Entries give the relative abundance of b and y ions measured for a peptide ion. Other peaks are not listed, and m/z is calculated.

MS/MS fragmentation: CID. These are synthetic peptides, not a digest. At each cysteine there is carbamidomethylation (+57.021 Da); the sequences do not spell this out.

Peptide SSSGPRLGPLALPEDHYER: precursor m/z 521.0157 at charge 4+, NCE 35
175.071 5 b_2
175.119 5 y_1
202.099 1 y_4+++
234.116 1 y_3++
240.442 1 y_5+++
262.103 1 b_3
283.456 1 y_6+++
302.646 1 y_4++
304.162 1 y_2
315.807 1 y_7+++
319.125 1 b_4
343.185 1 b_7++
353.502 2 y_8+++
360.159 4 y_5++
371.696 1 b_8++
377.181 1 y_9+++
414.875 1 y_10+++
416.178 3 b_5
420.222 1 b_9++
424.680 1 y_6++
447.226 13 y_11+++
466.233 3 y_12+++
467.225 2 y_3
473.207 100 y_7++
476.764 3 b_10++
512.283 78 b_11++
529.749 5 y_8++
555.962 1 y_14+++
565.267 16 y_9++
568.825 2 b_12++
572.279 1 b_6
593.300 1 b_17+++
604.284 1 y_4
607.320 21 y_16+++
621.809 5 y_10++
665.341 5 y_18+++
670.336 6 y_11++
681.872 1 b_14++
685.363 1 b_7
698.846 2 y_12++
719.311 1 y_5
739.386 1 b_15++
742.384 2 b_8
755.388 1 y_13++
807.915 1 b_16++
833.439 1 y_14++
839.437 1 b_9
848.353 1 y_6
889.447 1 b_17++
910.476 1 y_16++
945.406 2 y_7
952.521 1 b_10
1023.558 1 b_11
1058.490 1 y_8
1136.642 1 b_12

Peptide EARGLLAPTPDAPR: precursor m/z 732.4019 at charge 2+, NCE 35
272.172 3 y_2
343.209 54 y_3
356.211 1 b_7++
357.188 3 b_3
377.198 1 y_7++
414.210 1 b_4
455.261 1 b_9++
458.236 1 y_4
469.259 1 y_9++
527.294 1 b_5
554.311 1 y_11++
555.289 3 y_5
561.301 1 b_11++
596.820 1 b_12++
632.362 5 y_12++
640.378 4 b_6
656.336 1 y_6
667.881 81 y_13++
711.415 10 b_7
753.389 15 y_7
808.468 1 b_8
824.426 10 y_8
909.515 6 b_9
937.510 7 y_9
1006.568 1 b_10
1050.594 2 y_10
1107.616 11 y_11
1121.595 100 b_11
1192.632 7 b_12
1263.717 1 y_12
1289.685 2 b_13
1334.754 1 y_13

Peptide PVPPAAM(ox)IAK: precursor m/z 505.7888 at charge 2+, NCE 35
147.113 1 y_1
197.128 5 b_2
218.150 1 y_2
275.157 1 y_5++
294.181 1 b_3
331.234 1 y_3
359.202 1 y_7++
391.234 1 b_4
407.728 100 y_8++
457.262 1 y_9++
462.271 1 b_5
478.269 1 y_4
533.308 1 b_6
620.344 1 y_6
680.344 1 b_7
717.396 1 y_7
793.428 1 b_8
814.449 22 y_8
864.465 1 b_9
913.518 1 y_9

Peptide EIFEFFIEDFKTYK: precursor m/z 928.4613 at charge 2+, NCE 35
310.176 4 y_2
390.202 9 b_3
411.224 20 y_3
465.732 1 y_7++
519.245 15 b_4
522.274 3 y_8++
539.319 10 y_4
595.808 3 y_9++
666.313 17 b_5
669.342 18 y_10++
686.387 50 y_5
723.353 1 b_11++
733.864 20 y_11++
801.414 42 y_6
807.398 100 y_12++
813.382 30 b_6
855.409 2 b_13++
863.940 11 y_13++
930.457 3 y_7
1043.541 80 y_8
1055.508 9 b_8
1170.535 13 b_9
1190.609 94 y_9
1317.604 11 b_10
1337.678 53 y_10
1445.699 4 b_11
1466.720 17 y_11
1546.746 10 b_12
1613.789 9 y_12
1709.810 9 b_13
1726.873 1 y_13